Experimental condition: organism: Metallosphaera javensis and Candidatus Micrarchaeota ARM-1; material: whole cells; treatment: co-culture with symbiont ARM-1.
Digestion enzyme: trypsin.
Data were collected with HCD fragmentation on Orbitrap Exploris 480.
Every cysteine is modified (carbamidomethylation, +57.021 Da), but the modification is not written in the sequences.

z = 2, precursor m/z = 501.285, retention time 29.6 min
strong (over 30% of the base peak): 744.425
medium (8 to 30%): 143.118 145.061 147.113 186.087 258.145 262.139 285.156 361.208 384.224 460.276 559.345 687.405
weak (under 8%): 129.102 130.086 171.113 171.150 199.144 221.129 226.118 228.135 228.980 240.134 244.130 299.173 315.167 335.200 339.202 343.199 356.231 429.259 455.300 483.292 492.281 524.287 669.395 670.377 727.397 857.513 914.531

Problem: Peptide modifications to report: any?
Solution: The answer is no.

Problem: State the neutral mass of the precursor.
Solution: The m/z less the proton mass (1.00728), all multiplied by 2, is 1000.555 Da.

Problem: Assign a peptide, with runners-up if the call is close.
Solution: {"SGIGQVVVDK": "99%"}

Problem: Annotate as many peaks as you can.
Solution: 147.113 y1 | 262.139 y2 | 361.208 y3 | 460.276 y4 | 559.345 y5 | 687.405 y6 | 744.425 y7 | 857.513 y8 | 429.259 y8++ | 914.531 y9 | 145.061 b2 | 258.145 b3 | 315.167 b4 | 129.102 y1-H2O | 130.086 y1-NH3 | 244.130 y2-H2O | 343.199 y3-H2O | 669.395 y6-H2O | 670.377 y6-NH3 | 335.200 y6-H2O++ | 727.397 y7-NH3 | 240.134 b3-H2O | 524.287 b6-H2O | 492.281 precursor-H2O++ | 143.118 GI-CO internal | 171.113 GI internal | 171.150 VV-CO internal | 186.087 GQ internal | 199.144 VV internal | 228.135 QV internal | 285.156 GQV internal | 299.173 IGQ internal | 384.224 GQVV internal